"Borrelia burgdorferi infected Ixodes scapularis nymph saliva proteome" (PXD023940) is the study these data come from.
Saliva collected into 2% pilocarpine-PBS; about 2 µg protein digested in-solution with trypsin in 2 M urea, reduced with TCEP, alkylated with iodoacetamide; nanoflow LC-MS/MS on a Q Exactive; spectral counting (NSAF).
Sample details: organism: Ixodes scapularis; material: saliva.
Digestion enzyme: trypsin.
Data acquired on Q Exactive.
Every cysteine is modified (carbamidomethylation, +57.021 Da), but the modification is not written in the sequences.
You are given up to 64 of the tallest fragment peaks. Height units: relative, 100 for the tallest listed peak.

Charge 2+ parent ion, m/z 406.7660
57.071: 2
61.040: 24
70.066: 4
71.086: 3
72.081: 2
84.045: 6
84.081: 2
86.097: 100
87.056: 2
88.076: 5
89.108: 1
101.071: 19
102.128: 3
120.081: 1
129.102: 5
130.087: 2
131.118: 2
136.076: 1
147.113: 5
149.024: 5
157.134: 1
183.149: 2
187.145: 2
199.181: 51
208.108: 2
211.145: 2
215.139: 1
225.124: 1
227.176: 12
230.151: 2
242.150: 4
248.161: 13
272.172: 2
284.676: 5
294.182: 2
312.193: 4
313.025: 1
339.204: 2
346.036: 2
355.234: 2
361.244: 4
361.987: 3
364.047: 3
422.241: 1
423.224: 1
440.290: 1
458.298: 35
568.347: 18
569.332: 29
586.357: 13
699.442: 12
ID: LLQPLTK
Reliability: high
PTMs: none
Error: +0.9 ppm
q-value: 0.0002
Observed mass: 811.517 Da
What each peak is:
70.07,immonium P
84.05,immonium Q-17
84.08,immonium K-17
86.10,immonium L/I
101.07,immonium Q
129.10,y1-18
130.09,y1-17
147.11,y1
183.15,int. PL-28
187.15,int. LT-28
199.18,a2
211.15,int. PL
215.14,int. LT
227.18,b2
230.15,y2-18
242.15,int. LQ
248.16,y2
284.68,y5-18^2+
294.18,int. PLT-18
312.19,int. PLT
339.20,int. LQP
355.23,b3
361.24,y3
440.29,y4-18
458.30,y4
568.35,y5-18
569.33,y5-17
586.36,y5
699.44,y6